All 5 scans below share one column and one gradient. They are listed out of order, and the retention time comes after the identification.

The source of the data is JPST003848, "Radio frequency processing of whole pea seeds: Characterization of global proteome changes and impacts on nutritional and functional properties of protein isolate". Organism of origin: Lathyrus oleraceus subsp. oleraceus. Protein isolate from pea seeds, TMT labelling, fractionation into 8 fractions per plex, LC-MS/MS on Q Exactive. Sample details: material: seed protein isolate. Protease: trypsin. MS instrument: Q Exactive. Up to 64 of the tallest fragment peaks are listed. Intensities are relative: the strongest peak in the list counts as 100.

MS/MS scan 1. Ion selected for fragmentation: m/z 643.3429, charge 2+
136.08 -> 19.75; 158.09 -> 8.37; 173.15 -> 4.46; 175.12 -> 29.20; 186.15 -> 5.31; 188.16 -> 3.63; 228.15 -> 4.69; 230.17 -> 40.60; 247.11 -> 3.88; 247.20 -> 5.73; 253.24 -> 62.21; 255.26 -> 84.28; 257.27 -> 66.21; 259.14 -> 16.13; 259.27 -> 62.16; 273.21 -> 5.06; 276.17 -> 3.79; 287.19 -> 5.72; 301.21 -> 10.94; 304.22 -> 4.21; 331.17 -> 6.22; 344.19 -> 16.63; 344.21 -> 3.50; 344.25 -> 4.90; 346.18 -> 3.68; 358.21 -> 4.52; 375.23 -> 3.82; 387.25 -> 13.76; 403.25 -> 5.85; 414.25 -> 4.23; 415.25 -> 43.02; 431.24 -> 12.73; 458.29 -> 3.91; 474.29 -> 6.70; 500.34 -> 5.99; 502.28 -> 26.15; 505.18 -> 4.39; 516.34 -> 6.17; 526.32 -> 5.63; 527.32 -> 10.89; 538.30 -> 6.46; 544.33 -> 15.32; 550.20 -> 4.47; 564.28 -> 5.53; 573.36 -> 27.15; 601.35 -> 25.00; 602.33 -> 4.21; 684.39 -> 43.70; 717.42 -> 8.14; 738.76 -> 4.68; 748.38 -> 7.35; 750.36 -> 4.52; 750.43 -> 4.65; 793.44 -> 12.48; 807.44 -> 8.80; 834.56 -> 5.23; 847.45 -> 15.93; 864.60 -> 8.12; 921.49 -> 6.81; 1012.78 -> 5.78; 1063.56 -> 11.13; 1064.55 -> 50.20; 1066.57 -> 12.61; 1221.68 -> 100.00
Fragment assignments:
136.08 → Imm-Y
158.09 → y1-NH3+
175.12 → y1+
230.17 → whole tag
259.14 → y2-NH3+
273.21 → a1+
276.17 → y2+
301.21 → b1+
358.21 → y3-NH3+
375.23 → y3+
387.25 → a2+
415.25 → b2+
474.29 → a3+
502.28 → b3+
538.30 → y4+
573.36 → a4+
601.35 → b4+
684.39 → b5-CH4SO+
748.38 → b5+
807.44 → y7-CH4SO+
847.45 → b6-CH4SO+
Best hit: (tmt)-ANSVM(ox)YVTR - firm, 99%
RT (min): 31.2

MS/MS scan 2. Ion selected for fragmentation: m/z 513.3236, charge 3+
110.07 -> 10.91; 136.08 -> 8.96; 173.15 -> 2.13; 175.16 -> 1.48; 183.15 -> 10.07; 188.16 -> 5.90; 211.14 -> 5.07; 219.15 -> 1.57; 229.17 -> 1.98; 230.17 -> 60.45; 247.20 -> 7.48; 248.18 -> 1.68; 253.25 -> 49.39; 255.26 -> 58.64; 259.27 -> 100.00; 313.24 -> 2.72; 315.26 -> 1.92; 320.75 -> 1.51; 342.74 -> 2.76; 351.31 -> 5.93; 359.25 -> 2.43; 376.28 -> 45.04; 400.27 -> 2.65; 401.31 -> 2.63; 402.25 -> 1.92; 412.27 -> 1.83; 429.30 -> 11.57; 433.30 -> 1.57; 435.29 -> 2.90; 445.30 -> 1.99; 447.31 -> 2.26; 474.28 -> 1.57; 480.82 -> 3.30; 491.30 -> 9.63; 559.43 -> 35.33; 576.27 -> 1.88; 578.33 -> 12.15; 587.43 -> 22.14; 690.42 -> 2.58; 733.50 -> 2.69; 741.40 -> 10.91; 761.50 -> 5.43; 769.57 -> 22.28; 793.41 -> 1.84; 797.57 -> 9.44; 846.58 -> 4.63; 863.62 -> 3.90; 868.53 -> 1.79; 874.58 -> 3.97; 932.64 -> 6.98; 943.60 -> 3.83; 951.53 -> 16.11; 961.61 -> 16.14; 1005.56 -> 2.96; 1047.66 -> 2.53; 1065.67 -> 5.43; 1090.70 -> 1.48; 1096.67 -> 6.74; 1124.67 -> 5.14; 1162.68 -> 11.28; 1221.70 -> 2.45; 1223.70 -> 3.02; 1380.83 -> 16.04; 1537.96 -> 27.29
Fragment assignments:
136.08 → Imm-Y
230.17 → whole tag
342.74 → b2++
359.25 → y1-NH3+
376.28 → y1+
474.28 → y2-NH3+
480.82 → b4++
491.30 → y2+
559.43 → a1+
576.27 → internal PIYSN(deam)
578.33 → y3+
587.43 → b1+
741.40 → y4+
769.57 → a3+
797.57 → b3+
943.60 → b4-NH3+
951.53 → y6+
1047.66 → b5+
1162.68 → b6+
1537.96 → parent+
Best hit: (tmt)-K(tmt)PIYSN(deam)K(tmt) - firm, 99%
RT (min): 36.6

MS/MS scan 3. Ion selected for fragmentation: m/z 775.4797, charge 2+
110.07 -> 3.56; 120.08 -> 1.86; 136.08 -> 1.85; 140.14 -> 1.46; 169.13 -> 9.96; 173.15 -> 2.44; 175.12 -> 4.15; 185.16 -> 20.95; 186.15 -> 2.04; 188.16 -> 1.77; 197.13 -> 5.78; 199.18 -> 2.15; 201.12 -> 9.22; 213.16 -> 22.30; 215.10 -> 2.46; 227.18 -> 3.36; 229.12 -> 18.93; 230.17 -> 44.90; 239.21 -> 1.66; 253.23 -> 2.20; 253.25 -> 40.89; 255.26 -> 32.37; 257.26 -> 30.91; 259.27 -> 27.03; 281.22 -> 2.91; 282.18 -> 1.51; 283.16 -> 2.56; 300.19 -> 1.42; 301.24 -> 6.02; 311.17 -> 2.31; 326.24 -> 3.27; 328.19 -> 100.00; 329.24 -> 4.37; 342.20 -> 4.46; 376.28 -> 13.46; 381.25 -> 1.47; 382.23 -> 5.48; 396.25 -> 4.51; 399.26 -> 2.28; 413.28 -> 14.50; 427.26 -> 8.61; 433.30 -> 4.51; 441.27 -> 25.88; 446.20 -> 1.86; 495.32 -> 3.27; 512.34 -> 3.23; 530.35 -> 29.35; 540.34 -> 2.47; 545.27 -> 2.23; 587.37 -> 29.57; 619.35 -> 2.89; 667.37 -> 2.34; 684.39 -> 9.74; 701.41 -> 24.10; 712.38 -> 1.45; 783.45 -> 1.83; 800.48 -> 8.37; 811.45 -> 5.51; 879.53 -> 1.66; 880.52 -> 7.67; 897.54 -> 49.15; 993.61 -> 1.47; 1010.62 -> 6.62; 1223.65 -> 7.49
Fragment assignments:
169.13 → internal PV-CO
185.16 → a2+
197.13 → internal PV
201.12 → internal DL-CO
213.16 → b2+
215.10 → internal VD
229.12 → internal DL
230.17 → whole tag
300.19 → a3+
311.17 → internal PVN
326.24 → internal LVI
328.19 → b3+
376.28 → y1+
413.28 → a4+
427.26 → internal VDLV
433.30 → y2+
441.27 → b4+
512.34 → a5+
530.35 → y3+
540.34 → b5+
587.37 → y4+
684.39 → y5-NH3+
701.41 → y5+
783.45 → y6-NH3+
800.48 → y6+
880.52 → y7-NH3+
897.54 → y7+
1010.62 → y8+
Best hit: LVDLVIPVNGPGK(tmt) - firm, 99%
RT (min): 64.5

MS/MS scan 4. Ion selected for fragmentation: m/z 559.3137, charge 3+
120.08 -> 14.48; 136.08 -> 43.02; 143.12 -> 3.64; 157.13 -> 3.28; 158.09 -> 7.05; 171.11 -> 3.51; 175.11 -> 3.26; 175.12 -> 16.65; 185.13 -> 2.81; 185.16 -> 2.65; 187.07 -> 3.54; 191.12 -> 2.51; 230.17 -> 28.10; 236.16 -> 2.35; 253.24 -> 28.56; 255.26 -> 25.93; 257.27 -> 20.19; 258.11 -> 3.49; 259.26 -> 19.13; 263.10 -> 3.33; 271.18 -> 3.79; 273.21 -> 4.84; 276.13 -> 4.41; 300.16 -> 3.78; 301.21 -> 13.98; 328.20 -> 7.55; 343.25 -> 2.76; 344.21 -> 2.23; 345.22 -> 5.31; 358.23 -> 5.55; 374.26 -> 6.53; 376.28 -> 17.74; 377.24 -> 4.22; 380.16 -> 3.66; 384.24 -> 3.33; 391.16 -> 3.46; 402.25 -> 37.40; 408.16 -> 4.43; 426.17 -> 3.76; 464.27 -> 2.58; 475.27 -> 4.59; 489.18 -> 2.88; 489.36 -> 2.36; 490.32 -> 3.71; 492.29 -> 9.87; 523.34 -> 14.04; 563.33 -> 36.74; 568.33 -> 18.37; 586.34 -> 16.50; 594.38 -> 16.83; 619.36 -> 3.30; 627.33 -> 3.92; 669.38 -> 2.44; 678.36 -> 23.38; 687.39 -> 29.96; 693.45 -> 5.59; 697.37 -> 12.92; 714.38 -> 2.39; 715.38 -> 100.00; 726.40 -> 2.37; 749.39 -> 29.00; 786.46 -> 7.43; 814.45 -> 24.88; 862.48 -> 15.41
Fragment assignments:
120.08 → Imm-F
143.12 → internal GL-CO
157.13 → internal LA-CO
158.09 → y1-NH3+
171.11 → internal GL
175.12 → y1+
185.13 → internal LA
187.07 → internal AN(deam)
230.17 → whole tag
258.11 → internal AN(deam)A
271.18 → y2-NH3+
273.21 → a1+
276.13 → internal AFG
300.16 → internal LAN(deam)
301.21 → b1+
328.20 → y3-NH3+
345.22 → y3+
374.26 → a2+
384.24 → b2-H2O+
391.16 → internal N(deam)AFG
402.25 → b2+
475.27 → y4-NH3+
492.29 → y4+
563.33 → y5+
568.33 → b4-H2O+
586.34 → b4+
678.36 → y6+
687.39 → a5+
697.37 → b5-H2O+
715.38 → b5+
749.39 → y7+
786.46 → a6+
814.45 → b6+
862.48 → y8+
Best hit: (tmt)-ATPSEVLAN(deam)AFGLR - firm, 99%
RT (min): 78.0

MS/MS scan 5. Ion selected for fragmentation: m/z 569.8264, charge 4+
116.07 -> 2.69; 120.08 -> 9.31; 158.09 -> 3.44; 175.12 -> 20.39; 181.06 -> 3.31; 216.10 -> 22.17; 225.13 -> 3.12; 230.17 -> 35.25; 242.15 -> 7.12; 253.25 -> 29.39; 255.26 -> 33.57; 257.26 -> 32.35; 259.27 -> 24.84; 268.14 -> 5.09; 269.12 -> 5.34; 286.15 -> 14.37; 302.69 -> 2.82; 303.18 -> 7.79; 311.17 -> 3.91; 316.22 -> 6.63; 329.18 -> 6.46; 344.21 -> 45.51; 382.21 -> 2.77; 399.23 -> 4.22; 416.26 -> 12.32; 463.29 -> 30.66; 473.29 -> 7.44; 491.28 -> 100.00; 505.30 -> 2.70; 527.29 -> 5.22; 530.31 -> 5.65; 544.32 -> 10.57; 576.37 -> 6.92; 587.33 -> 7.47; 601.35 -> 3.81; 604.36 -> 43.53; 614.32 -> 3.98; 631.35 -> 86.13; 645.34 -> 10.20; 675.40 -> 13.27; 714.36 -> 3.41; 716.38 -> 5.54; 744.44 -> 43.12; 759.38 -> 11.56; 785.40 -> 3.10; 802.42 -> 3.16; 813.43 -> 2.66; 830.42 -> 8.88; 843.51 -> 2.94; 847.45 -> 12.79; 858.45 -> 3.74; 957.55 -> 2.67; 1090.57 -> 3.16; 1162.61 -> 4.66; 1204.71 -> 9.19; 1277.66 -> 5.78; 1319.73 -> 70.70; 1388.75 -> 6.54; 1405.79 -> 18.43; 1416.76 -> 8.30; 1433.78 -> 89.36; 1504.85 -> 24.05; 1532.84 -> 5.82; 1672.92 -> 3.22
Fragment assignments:
120.08 → Imm-F
158.09 → y1-NH3+
175.12 → y1+
216.10 → internal SQ
230.17 → whole tag
242.15 → internal QI
286.15 → y2-NH3+
303.18 → y2+
311.17 → internal ISQ-H2O
316.22 → a1+
329.18 → internal ISQ
344.21 → b1+
399.23 → y3-NH3+
416.26 → y3+
463.29 → a2+
473.29 → internal DK(tmt)
491.28 → b2+
527.29 → y4-NH3+
530.31 → internal GDK(tmt)
544.32 → y4+
576.37 → a3+
587.33 → b3-NH3+
601.35 → internal AGDK(tmt)
604.36 → b3+
614.32 → y5-NH3+
631.35 → y5+
645.34 → internal GDK(tmt)D
675.40 → b4+
744.44 → y6+
830.42 → b6-NH3+
843.51 → y7+
847.45 → b6+
957.55 → y8+
1204.71 → b7+
1319.73 → b8+
1405.79 → a9+
1416.76 → b9-NH3+
1433.78 → b9+
1504.85 → a10+
1532.84 → b10+
1672.92 → y13+
Best hit: (tmt)-NFLAGDK(tmt)DNVISQIQR - firm, 99%
RT (min): 57.9